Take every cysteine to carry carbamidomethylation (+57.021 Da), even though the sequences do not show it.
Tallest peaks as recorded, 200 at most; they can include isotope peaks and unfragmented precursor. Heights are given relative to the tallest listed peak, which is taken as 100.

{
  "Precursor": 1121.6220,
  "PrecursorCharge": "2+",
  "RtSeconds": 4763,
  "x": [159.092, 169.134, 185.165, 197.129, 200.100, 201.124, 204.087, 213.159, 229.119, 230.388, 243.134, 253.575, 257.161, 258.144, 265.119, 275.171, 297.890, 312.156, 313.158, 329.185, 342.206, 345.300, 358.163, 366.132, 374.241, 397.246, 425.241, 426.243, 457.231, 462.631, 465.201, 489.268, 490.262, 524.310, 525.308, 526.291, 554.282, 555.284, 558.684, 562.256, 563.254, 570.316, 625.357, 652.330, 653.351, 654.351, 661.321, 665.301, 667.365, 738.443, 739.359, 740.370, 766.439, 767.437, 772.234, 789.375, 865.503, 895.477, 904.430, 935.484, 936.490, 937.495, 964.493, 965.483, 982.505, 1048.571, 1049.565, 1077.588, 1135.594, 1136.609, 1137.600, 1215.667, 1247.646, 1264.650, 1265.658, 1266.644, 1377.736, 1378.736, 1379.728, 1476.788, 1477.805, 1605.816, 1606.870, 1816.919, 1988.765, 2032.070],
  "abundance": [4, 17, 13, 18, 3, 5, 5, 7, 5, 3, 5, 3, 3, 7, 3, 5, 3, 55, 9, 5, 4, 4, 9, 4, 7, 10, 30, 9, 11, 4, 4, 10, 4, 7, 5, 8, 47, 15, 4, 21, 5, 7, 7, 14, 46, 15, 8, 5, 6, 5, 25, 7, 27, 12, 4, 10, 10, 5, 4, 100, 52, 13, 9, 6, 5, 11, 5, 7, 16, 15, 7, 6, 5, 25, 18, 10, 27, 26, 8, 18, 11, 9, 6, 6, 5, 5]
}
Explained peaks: y2 at 275.171 | y3 at 374.241 | y4 at 489.268 | y5 at 652.330 | y6 at 739.359 | y8 at 935.484 | y9 at 1048.571 | y10 at 1135.594 | y11 at 1264.650 | y12 at 1377.736 | y13 at 1476.788 | y14 at 1605.816 | b2 at 213.159 | b5 at 524.310 | b7 at 766.439 | b8 at 865.503 | y2-H2O at 257.161 | y2-NH3 at 258.144 | y16-NH3 at 1816.919 | a2 at 185.165 | a7 at 738.443 | int(VP-CO) at 169.134 | int(VP) at 197.129 | int(SI) at 201.124 | int(DL) at 229.119 | int(LE) at 243.134 | int(PVD) at 312.156 | int(DLE) at 358.163 | int(SYD) at 366.132 | int(SIPV) at 397.246 | int(PVDL) at 425.241 | int(VDLE) at 457.231 | int(VSYD) at 465.201 | int(PVDLE) at 554.282 | int(PVDLEV) at 653.351 | int(PVSYDV) at 661.321 | int(PVD) isotope at 313.158 | int(PVDL) isotope at 426.243 | b5 isotope at 525.308 | int(PVDLE) isotope at 555.284 | int(PVDLEV) isotope at 654.351 | b7 isotope at 767.437 | y8 isotope at 936.490 | y8 2nd isotope at 937.495 | y11 isotope at 1265.658 | y12 isotope at 1378.736 | y12 2nd isotope at 1379.728
Peptide: LVPVDLEVIESIPVSYDVQK
ID confidence: 99%
Mods: none
Calculated monoisotopic mass: 2241.2144 Da
Precursor mass error: +6.7 ppm
Intensity explained: 77%
Measured neutral mass: 2241.229 Da
Order not shown by the fragments: L1-V2, P3-D5, P13-V14, Q19-K20

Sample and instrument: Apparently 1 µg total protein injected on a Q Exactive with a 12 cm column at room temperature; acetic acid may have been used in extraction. Digested with trypsin. Fragmentation used: HCD.